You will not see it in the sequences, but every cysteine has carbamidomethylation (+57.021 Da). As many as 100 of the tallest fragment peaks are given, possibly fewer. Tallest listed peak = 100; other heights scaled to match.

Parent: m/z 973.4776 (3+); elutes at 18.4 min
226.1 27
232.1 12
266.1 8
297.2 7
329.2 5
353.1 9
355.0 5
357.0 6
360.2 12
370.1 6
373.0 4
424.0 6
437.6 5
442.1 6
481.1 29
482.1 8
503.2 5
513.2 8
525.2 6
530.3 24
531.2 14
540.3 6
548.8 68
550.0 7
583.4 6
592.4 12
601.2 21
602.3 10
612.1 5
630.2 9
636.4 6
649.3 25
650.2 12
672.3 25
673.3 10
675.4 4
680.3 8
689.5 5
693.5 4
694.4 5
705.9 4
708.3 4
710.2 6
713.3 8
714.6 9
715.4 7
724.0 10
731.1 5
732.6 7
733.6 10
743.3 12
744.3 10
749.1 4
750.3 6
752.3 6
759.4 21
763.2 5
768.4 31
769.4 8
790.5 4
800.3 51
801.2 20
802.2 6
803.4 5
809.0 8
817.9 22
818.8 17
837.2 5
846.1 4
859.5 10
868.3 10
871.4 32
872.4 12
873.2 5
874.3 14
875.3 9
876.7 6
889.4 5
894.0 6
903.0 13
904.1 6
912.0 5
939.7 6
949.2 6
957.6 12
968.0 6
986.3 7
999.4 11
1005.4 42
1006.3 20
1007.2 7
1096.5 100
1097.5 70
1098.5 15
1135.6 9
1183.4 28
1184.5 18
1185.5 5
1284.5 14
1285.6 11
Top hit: SQHQPAPGAMPSTSSAVTSPQAGAAAGLQGR
Reliability: 0.99
PTMs: none | Chemical formula: C120H196N40O43S | Monoisotopic mass: 2917.4101 Da | Precursor mass error: +0.3 ppm | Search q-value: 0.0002 | Protein: Nuclear RNA export factor 1 (sbr, Q9U1H9) | Position in protein: 543-573 | Observed mass: 2917.411 Da
Peaks accounted for:
y2 232.1
b3 353.1
y3 360.2
b9++ 437.6
b4 481.1
b4 isotope 482.1
b10++ 503.2
y5-NH3 513.2
y5 530.3
y12++ 548.8
y13++ 592.4
y6 601.2
y6 isotope 602.3
b6 649.3
b6 isotope 650.2
y7 672.3
y7 isotope 673.3
y8 743.3
b16-H2O++ 759.4
b16++ 768.4
y9 800.3
y9 isotope 801.2
b17++ 817.9
b18-H2O++ 859.5
b18++ 868.3
y10 871.4
y10 isotope 872.4
b9 874.3
b9 isotope 875.3
b19-H2O++ 903.0
b19++ 912.0
y21++ 957.6
y11 999.4
b10 1005.4
b10 isotope 1006.3
y12 1096.5
y12 isotope 1097.5
y25++ 1135.6
y13 1183.4
y13 isotope 1184.5
y14 1284.5
y14 isotope 1285.6

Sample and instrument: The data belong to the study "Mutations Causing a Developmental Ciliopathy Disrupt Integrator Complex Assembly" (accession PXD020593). The study's record names Drosophila melanogaster and Homo sapiens. The enzyme used for digestion was trypsin. Acquisition instrument: Orbitrap Fusion. The fragment scans are low resolution (about ±0.5 m/z).